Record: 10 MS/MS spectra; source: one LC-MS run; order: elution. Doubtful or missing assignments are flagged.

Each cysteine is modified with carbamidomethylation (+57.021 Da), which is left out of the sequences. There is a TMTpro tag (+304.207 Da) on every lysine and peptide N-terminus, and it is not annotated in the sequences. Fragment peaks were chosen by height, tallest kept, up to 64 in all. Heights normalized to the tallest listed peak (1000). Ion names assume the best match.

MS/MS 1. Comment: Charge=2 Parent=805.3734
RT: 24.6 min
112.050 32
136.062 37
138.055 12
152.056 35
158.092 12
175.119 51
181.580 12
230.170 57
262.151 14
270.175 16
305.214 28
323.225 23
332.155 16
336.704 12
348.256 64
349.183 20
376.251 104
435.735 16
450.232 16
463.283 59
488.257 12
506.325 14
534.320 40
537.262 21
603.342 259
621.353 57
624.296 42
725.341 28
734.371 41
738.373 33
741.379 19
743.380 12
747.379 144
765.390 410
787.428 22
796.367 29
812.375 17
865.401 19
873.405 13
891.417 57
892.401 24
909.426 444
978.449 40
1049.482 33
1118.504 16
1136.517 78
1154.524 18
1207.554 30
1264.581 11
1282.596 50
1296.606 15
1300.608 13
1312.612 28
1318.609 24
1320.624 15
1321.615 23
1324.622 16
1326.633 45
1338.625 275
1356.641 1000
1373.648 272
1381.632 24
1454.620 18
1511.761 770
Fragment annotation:
- y9, 909.43
- b4-H3PO4, 603.34
- b1, 376.25
- y12-H3PO4, 1136.52
- a1, 348.26
- b2, 463.28
- y9-H2O, 891.42
- y1, 175.12
- y6, 624.30
- y10-H3PO4, 978.45
- b3, 534.32
- y11-H3PO4, 1049.48
- p-H2O++, 796.37
- intact tag, 305.21
- y7, 725.34
- y9-NH3, 892.40
- b6-H3PO4, 787.43
- y5, 537.26
- y3, 349.18
- y8, 812.38
- y4, 450.23
- y3-NH3, 332.16
- y2, 262.15
- a3, 506.33
- y1-NH3, 158.09
Best candidate: ASAS[+79.9663]PSTSSTSSR
Assignment confidence: secure, 99%
Modified residues: phosphorylation on S4
Molecular formula: C54[13C]7H106N17[15N]2O29P
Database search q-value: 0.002
Source protein: Phosphatase and actin regulator (Phactr2, Q91VK6)
Observed mass: 1608.732 Da

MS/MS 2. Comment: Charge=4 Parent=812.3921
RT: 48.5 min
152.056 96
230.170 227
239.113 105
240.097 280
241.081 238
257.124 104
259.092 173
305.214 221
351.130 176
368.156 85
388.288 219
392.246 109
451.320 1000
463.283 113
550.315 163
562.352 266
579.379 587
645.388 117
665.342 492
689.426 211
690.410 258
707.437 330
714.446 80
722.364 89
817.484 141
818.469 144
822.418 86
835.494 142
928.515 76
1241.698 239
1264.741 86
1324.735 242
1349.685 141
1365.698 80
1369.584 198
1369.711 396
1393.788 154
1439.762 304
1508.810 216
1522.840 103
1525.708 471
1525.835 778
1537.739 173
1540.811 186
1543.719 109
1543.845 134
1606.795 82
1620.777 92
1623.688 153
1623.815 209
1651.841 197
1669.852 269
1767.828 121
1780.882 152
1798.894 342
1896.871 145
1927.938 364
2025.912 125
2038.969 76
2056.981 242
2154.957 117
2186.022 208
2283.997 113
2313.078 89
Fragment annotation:
- y1, 451.32
- y2, 579.38
- b4, 665.34
- b13-H3PO4, 1927.94
- b12-H3PO4, 1798.89
- y3, 707.44
- b9-H2O, 1439.76
- b11-H3PO4, 1669.85
- y2-NH3, 562.35
- y3-NH3, 690.41
- b8-H2O, 1324.74
- b14-H3PO4, 2056.98
- b7, 1241.70
- internal-EE-H2O, 241.08
- intact tag, 305.21
- y3-H2O, 689.43
- b15-H3PO4, 2186.02
- b10-H3PO4, 1540.81
- internal-EE, 259.09
- b3, 550.32
- b12, 1896.87
- y4-NH3, 818.47
- y4, 835.49
- y4-H2O, 817.48
- b13, 2025.91
- b11, 1767.83
- b14, 2154.96
- b2, 463.28
- b15, 2284.00
- b1, 392.25
- internal-QQ, 257.12
- b10-H2O, 1620.78
- b5, 722.36
Best candidate: SASN[+0.9840]GSKTDT[+79.9663]EEEEEQQQQK
Assignment confidence: probable, 90%
Modified residues: deamidation on N4 and phosphorylation on T10
Molecular formula: C111[13C]21H216N29[15N]6O56P
Source protein: Transcription factor 20 (Tcf20, Q9EPQ8)
Observed mass: 3245.539 Da

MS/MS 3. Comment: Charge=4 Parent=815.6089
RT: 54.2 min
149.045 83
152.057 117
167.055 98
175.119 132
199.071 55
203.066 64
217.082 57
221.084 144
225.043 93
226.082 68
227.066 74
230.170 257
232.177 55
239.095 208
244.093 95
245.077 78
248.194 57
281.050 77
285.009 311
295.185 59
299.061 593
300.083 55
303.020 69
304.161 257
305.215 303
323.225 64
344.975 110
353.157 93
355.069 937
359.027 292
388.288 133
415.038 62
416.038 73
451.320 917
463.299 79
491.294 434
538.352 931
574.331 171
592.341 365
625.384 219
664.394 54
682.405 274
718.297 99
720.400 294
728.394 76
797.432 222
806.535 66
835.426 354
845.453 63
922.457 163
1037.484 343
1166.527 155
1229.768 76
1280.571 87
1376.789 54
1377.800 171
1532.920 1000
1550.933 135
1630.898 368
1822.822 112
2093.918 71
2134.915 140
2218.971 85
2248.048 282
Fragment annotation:
- y2, 538.35
- y1, 451.32
- b1, 491.29
- b2, 592.34
- b4, 835.43
- b6, 1037.48
- intact tag, 305.22
- b3, 720.40
- y4, 682.41
- y5, 797.43
- y3, 625.38
- b2-H2O, 574.33
- b5, 922.46
- b7, 1166.53
- b15-H3PO4, 2134.92
- b12, 1822.82
- internal-QD, 244.09
- b8, 1280.57
- a1, 463.30
- internal-DE, 245.08
- internal-DE-H2O, 227.07
- internal-DS, 203.07
- internal-DT, 217.08
- internal-DT-H2O, 199.07
- y4-H2O, 664.39
Best candidate: WTQDSDENEQERQS[+79.9663]DTEDGSSK
Assignment confidence: favoured, 75%
Other possibilities: WTQDSDENEQERQSDT[+79.9663]EDGSSK (outside chance, 20%)
Source protein: Protein phosphatase 1 regulatory subunit 12A (Ppp1r12a, Q9DBR7)
Observed mass: 3258.406 Da

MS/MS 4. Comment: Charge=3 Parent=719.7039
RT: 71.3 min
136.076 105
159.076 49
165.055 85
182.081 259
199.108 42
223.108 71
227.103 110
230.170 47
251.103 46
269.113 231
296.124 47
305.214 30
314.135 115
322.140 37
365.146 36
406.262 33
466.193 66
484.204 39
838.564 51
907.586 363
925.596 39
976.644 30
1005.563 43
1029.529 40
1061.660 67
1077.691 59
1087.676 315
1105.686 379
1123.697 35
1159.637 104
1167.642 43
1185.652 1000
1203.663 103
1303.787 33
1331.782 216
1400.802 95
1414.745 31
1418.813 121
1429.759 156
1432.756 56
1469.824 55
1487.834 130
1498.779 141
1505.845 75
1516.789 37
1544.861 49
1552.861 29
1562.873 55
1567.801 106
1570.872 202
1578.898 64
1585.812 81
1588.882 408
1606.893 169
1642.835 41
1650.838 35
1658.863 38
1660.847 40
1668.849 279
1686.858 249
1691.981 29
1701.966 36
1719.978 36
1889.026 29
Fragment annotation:
- b5-H2O, 1185.65
- b5-H3PO4, 1105.69
- b3-H3PO4, 907.59
- y1, 182.08
- b10-H2O, 1686.86
- y2, 269.11
- b7-H3PO4, 1331.78
- b10-H3PO4, 1606.89
- b7, 1429.76
- b8-H2O, 1498.78
- b8-H3PO4, 1418.81
- internal-PES, 314.14
- internal-PE, 227.10
- Imm-Y, 136.08
- b5, 1203.66
- b9-H2O, 1585.81
- b9-H3PO4, 1505.85
- b2, 838.56
- internal-AS, 159.08
- internal-PES-H2O, 296.12
- y2-H2O, 251.10
- b3, 1005.56
- internal-PT, 199.11
- y3-H2O, 322.14
- b8, 1516.79
- b11-H3PO4, 1719.98
- b1, 406.26
- intact tag, 305.21
Best candidate: TKS[+79.9663]PTPESSTIASY
Assignment confidence: probable, 95%
Modified residues: phosphorylation on S3
Molecular formula: C79[13C]14H152N17[15N]4O34P
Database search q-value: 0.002
Source protein: Pleckstrin homology domain containing, family A member 5 (Plekha5, E9Q6H8)
Observed mass: 2156.090 Da

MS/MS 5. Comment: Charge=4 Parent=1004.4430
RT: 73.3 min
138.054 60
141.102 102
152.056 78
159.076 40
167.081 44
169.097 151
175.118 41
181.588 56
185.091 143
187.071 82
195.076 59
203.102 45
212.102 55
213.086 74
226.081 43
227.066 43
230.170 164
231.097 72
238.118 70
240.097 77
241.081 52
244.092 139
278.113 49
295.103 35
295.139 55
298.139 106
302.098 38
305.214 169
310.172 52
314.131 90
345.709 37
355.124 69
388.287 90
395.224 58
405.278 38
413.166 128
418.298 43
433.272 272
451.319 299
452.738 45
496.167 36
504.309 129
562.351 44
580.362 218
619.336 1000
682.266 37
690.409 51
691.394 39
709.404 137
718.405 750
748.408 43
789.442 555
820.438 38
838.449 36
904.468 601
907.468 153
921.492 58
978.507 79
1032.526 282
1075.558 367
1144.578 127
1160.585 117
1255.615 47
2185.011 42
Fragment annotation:
- b3, 619.34
- b4, 718.41
- b6, 904.47
- b5, 789.44
- y7-H3PO4, 1075.56
- y1, 451.32
- b7, 1032.53
- b1, 433.27
- y2, 580.36
- intact tag, 305.21
- y5-H3PO4, 907.47
- internal-PA, 169.10
- internal-TT-H2O, 185.09
- internal-DQ, 244.09
- y3, 709.40
- b2, 504.31
- b8, 1160.59
- internal-PAE, 298.14
- internal-PA-CO, 141.10
- internal-AD, 187.07
- y6-H3PO4, 978.51
- internal-TE-H2O, 213.09
- internal-TE, 231.10
- a4, 690.41
- internal-TT, 203.10
- y2-H2O, 562.35
- b18-NH3, 2185.01
- internal-AD-CO, 159.08
- y3-H2O, 691.39
- a1, 405.28
- y4-H2O, 820.44
- y4, 838.45
Best candidate: QADVADQQTTELPAENGETENQS[+79.9663]PAS[+79.9663]EEEK with an M+1 precursor
Assignment confidence: uncertain, 55%
Other possibilities: QADVADQQTT[+79.9663]ELPAENGETENQSPAS[+79.9663]EEEK with an M+1 precursor (outside chance, 15%); QADVADQQT[+79.9663]TELPAENGETENQSPAS[+79.9663]EEEK with an M+1 precursor (outside chance, 15%); QADVADQQTTELPAENGET[+79.9663]ENQSPAS[+79.9663]EEEK with an M+1 precursor (outside chance, 10%)
Source protein: Non-histone chromosomal protein HMG-14 (Hmgn1, P18608)
Observed mass: 4013.743 Da (M+1 peak)

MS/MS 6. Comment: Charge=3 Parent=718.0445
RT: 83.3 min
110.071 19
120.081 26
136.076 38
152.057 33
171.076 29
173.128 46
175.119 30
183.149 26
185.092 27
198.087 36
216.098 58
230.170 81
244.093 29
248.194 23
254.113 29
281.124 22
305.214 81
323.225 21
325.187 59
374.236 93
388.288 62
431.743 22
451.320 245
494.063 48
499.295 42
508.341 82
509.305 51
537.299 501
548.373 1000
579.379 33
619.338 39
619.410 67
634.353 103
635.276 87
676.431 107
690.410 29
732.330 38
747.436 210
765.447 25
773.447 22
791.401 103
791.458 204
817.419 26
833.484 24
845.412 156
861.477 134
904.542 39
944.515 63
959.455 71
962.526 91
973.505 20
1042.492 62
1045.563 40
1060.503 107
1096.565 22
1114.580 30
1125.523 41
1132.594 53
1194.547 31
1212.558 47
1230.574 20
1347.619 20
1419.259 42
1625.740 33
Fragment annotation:
- y2, 548.37
- b2-H3PO4, 537.30
- y1, 451.32
- b4-H3PO4, 747.44
- b4, 845.41
- b5-H3PO4, 861.48
- b6, 1060.50
- y4, 676.43
- b3-H3PO4, 634.35
- b6-H3PO4, 962.53
- b2, 635.28
- intact tag, 305.21
- b5, 959.46
- y3, 619.41
- b6-H2O, 1042.49
- internal-PLN, 325.19
- internal-NT, 216.10
- Imm-Y, 136.08
- b3, 732.33
- internal-NT-H2O, 198.09
- a4, 817.42
- y5-NH3, 773.45
- b8-H2O, 1230.57
Best candidate: S[+79.9663]YPLNTTSLNGAPK with an M+1 precursor
Assignment confidence: favoured, 75%
Other possibilities: SY[+79.9663]PLNTTSLN[+0.9840]GAPK (outside chance, 10%)
Source protein: Adhesion G protein-coupled receptor A2 (Adgra2, Q91ZV8)
Observed mass: 2151.112 Da (M+1 peak)

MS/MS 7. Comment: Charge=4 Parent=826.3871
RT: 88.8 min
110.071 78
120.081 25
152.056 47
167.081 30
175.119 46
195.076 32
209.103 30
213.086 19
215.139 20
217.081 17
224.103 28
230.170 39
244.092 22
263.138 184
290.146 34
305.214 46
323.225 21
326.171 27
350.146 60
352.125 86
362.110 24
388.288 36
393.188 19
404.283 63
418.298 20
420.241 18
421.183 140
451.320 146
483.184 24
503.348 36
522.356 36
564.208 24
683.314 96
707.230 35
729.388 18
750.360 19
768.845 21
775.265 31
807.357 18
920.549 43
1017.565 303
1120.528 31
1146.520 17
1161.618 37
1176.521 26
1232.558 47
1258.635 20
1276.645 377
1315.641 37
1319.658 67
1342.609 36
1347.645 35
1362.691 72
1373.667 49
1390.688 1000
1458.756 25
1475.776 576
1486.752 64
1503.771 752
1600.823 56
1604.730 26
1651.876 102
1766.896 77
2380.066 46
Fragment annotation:
- b11, 1390.69
- b12, 1503.77
- a12, 1475.78
- b10, 1276.65
- b7, 1017.57
- y2, 263.14
- internal-PDHA, 421.18
- y6, 683.31
- Imm-H, 110.07
- b15-H2O, 1766.90
- a11, 1362.69
- b12-NH3, 1486.75
- b1, 404.28
- internal-PDH, 350.15
- b13, 1600.82
- b11-NH3, 1373.67
- intact tag, 305.21
- b9, 1161.62
- b2, 503.35
- internal-HA, 209.10
- internal-LPD, 326.17
- y16-H3PO4, 1604.73
- Imm-F, 120.08
- internal-DQ, 244.09
- internal-TL, 215.14
- b10-H2O, 1258.64
- internal-PD, 213.09
Best candidate: VVGGREN[+0.9840]GSDNLPPSPGS[+79.9663]GDQTLPDHAPF
Assignment confidence: favoured, 70%
Observed mass: 3301.519 Da

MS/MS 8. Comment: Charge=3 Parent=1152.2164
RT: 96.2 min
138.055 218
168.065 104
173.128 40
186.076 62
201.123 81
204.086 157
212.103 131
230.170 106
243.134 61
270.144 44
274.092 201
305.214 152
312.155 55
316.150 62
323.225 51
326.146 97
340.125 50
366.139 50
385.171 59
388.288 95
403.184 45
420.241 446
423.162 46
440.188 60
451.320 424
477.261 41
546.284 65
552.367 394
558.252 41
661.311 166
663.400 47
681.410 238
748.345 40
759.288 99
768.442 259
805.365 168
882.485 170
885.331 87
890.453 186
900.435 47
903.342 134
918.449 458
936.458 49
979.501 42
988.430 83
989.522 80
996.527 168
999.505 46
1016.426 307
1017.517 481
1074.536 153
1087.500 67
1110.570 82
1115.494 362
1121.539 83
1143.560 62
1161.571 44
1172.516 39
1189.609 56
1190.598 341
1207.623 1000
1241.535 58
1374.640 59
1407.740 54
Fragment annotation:
- y8, 1207.62
- b8-H2O, 1017.52
- b7-H2O, 918.45
- b1, 420.24
- y1, 451.32
- y2, 552.37
- y8-NH3, 1190.60
- y4, 768.44
- y3, 681.41
- y5, 882.49
- y6, 996.53
- b6-H2O, 805.37
- b4-H2O, 661.31
- b9-H2O, 1074.54
- intact tag, 305.21
- internal-PN, 212.10
- internal-PNN, 326.15
- y7, 1110.57
- internal-SI, 201.12
- b3-H2O, 546.28
- internal-ISD, 316.15
- internal-LE, 243.13
- internal-PNNN, 440.19
- b10-H2O, 1241.54
- y8-H2O, 1189.61
- y10, 1407.74
- b7, 936.46
- y3-H2O, 663.40
- internal-SISD, 403.18
- b10-H3PO4, 1161.57
- y6-NH3, 979.50
- b2, 477.26
- b5-H2O, 748.35
- internal-SI-CO, 173.13
Best candidate: N[+0.9840]GSDSGLVGS[+79.9663]GSSISDLESLPNNNSETK
Assignment confidence: probable, 90%
Modified residues: deamidation on N1 and phosphorylation on S10
Molecular formula: C126[13C]14H231N34[15N]4O60P
Source protein: Interferon gamma receptor 1 (Ifngr1, P15261)
Observed mass: 3453.627 Da

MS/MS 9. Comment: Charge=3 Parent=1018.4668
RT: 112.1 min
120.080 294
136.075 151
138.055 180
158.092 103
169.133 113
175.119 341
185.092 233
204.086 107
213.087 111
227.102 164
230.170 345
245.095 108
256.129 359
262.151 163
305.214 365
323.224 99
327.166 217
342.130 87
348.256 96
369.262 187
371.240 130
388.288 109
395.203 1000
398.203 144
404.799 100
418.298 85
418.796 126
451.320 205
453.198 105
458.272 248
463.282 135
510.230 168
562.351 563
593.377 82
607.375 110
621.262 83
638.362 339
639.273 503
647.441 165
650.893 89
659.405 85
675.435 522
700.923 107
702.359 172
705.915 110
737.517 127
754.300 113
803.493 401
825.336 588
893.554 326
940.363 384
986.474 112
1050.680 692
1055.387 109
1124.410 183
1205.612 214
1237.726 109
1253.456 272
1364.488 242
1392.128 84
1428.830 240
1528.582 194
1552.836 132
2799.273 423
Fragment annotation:
- b3, 562.35
- b4, 675.44
- b5, 803.49
- intact tag, 305.21
- y1, 175.12
- y6-CH4SO, 638.36
- Imm-F, 120.08
- y4, 458.27
- b9-H3PO4, 1205.61
- y6, 702.36
- a4, 647.44
- y2, 262.15
- b2, 463.28
- y1-NH3, 158.09
- a1, 348.26
Best candidate: ASVLQMDS[+79.9663]SIFLDDDSN[+0.9840]QPM[+15.9949]PVSR
Assignment confidence: outside chance, 30%
Other possibilities: ASVLQMDS[+79.9663]SIFLDDDSNQPM[+15.9949]PVSR with an M+1 precursor (outside chance, 25%); ASVLQMDS[+79.9663]SIFLDDDSNQ[+0.9840]PM[+15.9949]PVSR (outside chance, 15%); ASVLQMDSSIFLDDDS[+79.9663]NQPM[+15.9949]PVSR with an M+1 precursor (outside chance, 10%)
Observed mass: 3052.379 Da

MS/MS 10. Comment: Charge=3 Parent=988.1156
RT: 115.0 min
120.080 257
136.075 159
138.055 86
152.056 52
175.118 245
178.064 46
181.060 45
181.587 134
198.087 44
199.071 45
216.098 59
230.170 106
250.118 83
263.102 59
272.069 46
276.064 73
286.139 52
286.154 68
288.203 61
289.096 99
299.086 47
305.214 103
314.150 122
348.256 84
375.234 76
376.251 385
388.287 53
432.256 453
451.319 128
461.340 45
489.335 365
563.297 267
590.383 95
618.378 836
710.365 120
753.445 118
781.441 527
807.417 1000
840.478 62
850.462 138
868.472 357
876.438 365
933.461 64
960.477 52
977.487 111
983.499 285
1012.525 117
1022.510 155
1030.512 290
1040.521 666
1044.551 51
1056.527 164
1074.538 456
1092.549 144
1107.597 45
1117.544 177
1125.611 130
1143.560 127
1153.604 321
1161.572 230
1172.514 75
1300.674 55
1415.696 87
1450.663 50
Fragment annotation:
- y7, 807.42
- b3, 618.38
- b7, 1040.52
- b4, 781.44
- y10-H3PO4, 1074.54
- y4, 432.26
- b1, 376.25
- y8-H3PO4, 876.44
- b2, 489.34
- b5, 868.47
- b8, 1153.60
- b6, 983.50
- y5, 563.30
- Imm-F, 120.08
- y1, 175.12
- y11-H3PO4, 1161.57
- Imm-Y, 136.08
- b7-H2O, 1022.51
- b5-H2O, 850.46
- a8, 1125.61
- y6, 710.37
- a4, 753.45
- a7, 1012.53
- y9-H3PO4, 977.49
- intact tag, 305.21
- internal-CQ, 289.10
- a3, 590.38
- b10, 1415.70
- a1, 348.26
- y3, 375.23
- y10, 1172.51
- internal-DC, 276.06
- a5, 840.48
- y2, 288.20
- internal-QS, 216.10
- internal-FD, 263.10
- b9, 1300.67
- internal-N[+0.9840]GI, 286.14
- a2, 461.34
- internal-QS-H2O, 198.09
Best candidate: ALEYSN[+0.9840]GIFDCQSPTS[+79.9663]PFMGSLR
Assignment confidence: probable, 90%
Modified residues: deamidation on N6 and phosphorylation on S16
Molecular formula: C120[13C]7H194N29[15N]2O44PS2
Source protein: Liprin-beta-1 (Ppfibp1, Q8C8U0)
Observed mass: 2961.325 Da

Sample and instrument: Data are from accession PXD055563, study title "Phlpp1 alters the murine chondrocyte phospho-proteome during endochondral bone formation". organism=Mus musculus. Sample details: material: chondrocytes; extract: phosphopeptide enriched (Fe-NTA); fraction: 10. Digestion protease: trypsin. For these measurements the instrument was Orbitrap Fusion Lumos.